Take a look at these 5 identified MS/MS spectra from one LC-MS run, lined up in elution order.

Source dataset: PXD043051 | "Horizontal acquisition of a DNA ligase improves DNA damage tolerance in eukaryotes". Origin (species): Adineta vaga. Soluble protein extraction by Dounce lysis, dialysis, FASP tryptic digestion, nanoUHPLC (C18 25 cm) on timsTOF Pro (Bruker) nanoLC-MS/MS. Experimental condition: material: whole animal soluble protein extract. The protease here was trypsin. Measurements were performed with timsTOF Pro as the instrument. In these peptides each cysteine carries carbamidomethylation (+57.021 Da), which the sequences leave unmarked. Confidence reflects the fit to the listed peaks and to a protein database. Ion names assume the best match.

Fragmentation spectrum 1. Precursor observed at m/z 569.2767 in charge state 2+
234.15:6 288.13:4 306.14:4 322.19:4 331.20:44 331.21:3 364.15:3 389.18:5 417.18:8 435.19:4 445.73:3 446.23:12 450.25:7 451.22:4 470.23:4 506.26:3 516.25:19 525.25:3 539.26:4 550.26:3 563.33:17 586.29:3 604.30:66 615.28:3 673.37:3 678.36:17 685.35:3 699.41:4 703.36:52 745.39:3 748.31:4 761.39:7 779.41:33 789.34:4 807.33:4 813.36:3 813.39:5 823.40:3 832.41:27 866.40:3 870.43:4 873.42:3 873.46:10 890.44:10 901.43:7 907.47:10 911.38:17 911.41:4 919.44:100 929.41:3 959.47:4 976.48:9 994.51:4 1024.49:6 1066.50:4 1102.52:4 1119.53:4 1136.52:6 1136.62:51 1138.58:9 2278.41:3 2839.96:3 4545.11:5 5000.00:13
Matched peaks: 234.15 -> y2 +SK, 331.20 -> y3 +P, 446.23 -> y4 +D, 604.30 -> y6 +SA, 703.36 -> y7 +V, 832.41 -> y8 +E, 919.44 -> y9 +S, 1066.50 -> y10 +F, 306.14 -> b3 +AFS, 435.19 -> b4 +E, 586.29 -> y6-18, 685.35 -> y7-18, 901.43 -> y9-18, 451.22 -> y9-18^2, 288.13 -> b3-18, 417.18 -> b4-18, 789.34 -> b8-18
Best hit: AFSEVSADPSK, 99%
Precursor mass error: +3.4 ppm
Explained intensity: 50%
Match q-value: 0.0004
Stretches of unproven order: S6-A7, S10-K11

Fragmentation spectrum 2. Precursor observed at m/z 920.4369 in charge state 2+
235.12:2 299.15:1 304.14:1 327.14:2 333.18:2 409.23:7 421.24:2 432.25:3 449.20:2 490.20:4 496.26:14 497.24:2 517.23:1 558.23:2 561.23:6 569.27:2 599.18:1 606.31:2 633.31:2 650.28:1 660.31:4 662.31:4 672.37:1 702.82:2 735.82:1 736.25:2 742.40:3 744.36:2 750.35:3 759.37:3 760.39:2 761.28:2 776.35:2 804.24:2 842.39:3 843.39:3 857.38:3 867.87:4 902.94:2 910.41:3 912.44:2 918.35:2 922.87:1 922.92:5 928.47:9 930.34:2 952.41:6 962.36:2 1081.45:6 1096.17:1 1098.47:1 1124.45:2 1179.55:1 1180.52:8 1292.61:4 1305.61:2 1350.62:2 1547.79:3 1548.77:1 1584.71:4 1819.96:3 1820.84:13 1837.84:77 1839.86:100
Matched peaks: 409.23 -> y3 +PHR, 496.26 -> y4 +S, 742.40 -> y6 +FV, 928.47 -> y8 +GE, 1292.61 -> y11 +NSY, 1584.71 -> y13 +YE, 842.39 -> y14^2 +V, 662.31 -> b6, 1098.47 -> b10, 702.82 -> y12-17^2, 952.41 -> b9-17, 1081.45 -> b10-17, 1839.86 -> precursor
Best hit: GVVYENSYGEFVSPHR, 99%
Precursor mass error: +0.3 ppm
Explained intensity: 44%
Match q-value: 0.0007
Protein match: thioredoxin-disulfide reductase (NADPH) (EDS130_LOCUS14110, A0A814NVB8)
Stretches of unproven order: G1-V2, Y4-E5, S7-Y8, G9-E10, F11-V12, P14-R16

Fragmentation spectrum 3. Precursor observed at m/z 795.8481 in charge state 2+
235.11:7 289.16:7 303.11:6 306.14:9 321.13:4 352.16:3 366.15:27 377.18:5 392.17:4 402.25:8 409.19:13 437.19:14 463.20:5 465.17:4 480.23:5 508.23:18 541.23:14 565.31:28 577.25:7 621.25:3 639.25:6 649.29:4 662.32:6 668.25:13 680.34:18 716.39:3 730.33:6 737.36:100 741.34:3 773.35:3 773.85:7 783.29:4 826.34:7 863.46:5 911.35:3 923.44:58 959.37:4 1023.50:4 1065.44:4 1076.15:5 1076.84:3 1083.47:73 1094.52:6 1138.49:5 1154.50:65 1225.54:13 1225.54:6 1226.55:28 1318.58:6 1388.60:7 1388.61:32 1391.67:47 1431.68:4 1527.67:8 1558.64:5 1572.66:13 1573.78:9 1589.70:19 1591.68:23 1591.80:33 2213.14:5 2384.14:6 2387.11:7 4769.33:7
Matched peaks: 289.16 -> y2 +NR, 680.34 -> y5 +EYV, 737.36 -> y6 +G, 923.44 -> y7 +W, 1083.47 -> y8 +C, 1154.50 -> y9 +A, 1225.54 -> y10 +A, 1388.61 -> y11 +Y, 730.33 -> y12^2 +A, 366.15 -> b3 +MAY, 437.19 -> b4 +A, 508.23 -> b5 +A, 668.25 -> b6 +C, 911.35 -> b8 +WG, 662.32 -> y5-18, 409.19 -> a4, 480.23 -> a5, 235.11 -> int(AY), 303.11 -> int(AAC), 306.14 -> int(AYA), 377.18 -> int(YVN)
Best hit: MAYAACWGEYVNR, 99%
Precursor mass error: +3.9 ppm
Explained intensity: 55%
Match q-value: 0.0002
Stretches of unproven order: E9-V11, N12-R13

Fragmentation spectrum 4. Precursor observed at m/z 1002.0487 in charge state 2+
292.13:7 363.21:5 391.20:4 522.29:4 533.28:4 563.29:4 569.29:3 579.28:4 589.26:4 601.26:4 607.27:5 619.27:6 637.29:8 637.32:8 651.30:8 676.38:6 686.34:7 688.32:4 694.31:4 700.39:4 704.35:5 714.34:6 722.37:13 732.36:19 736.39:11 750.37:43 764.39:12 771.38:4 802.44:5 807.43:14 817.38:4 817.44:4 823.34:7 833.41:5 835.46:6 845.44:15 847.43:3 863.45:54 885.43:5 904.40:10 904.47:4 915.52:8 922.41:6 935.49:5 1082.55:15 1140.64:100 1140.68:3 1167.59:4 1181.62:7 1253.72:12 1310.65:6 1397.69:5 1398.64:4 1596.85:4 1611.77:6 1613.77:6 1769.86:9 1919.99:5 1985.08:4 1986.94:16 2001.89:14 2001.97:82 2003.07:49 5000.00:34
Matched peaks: 802.44 -> y7, 915.52 -> y8 +L, 522.29 -> y10^2 +GA, 1140.64 -> y11 +P, 1253.72 -> y12 +I, 637.29 -> b6, 750.37 -> b7 +L, 863.45 -> b8 +I, 619.27 -> b6-18, 732.36 -> b7-18, 845.44 -> b8-18, 722.37 -> a7, 835.46 -> a8, 2003.07 -> precursor
Best hit: VGEYSTLIPGALESINALR, 90%
Precursor mass error: +4.7 ppm
Explained intensity: 45%
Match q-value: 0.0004
Stretches of unproven order: V1-T6, G10-A11, E13-R19
Probably mixed in: AYGVSESEVFQAVDLFDK (2+), giving 292.13 -> b3, 391.20 -> b4, 607.27 -> b6, 637.32 -> y5, 736.39 -> y6, 807.43 -> y7, 922.41 -> b9, 1082.55 -> y9, 1181.62 -> y10, 1397.69 -> y12, 1613.77 -> y14, 1769.86 -> y16

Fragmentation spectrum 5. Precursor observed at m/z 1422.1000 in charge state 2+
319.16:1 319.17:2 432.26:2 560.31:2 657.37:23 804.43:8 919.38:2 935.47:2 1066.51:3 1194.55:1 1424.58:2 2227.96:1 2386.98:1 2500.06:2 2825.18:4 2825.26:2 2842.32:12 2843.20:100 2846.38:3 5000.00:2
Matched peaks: 319.17 -> y3 +GSR, 432.26 -> y4 +I, 560.31 -> y6 +GA, 657.37 -> y7 +P, 804.43 -> y8 +F, 935.47 -> y9 +M, 1066.51 -> y10 +M, 2386.98 -> y21, 2500.06 -> y22 +L, 919.38 -> b9, 2843.20 -> precursor
Best hit: VEDLCSGSAYCQFMEMMFPGAIGSR, 90%
Precursor mass error: -1.4 ppm
Explained intensity: 84%
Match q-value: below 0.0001
Protein match: Microtubule-associated protein RP/EB family member 1 (EDS130_LOCUS18294, A0A814LTQ1)
Stretches of unproven order: V1-D3, C5-A9, Y10-E15, G20-A21, G23-R25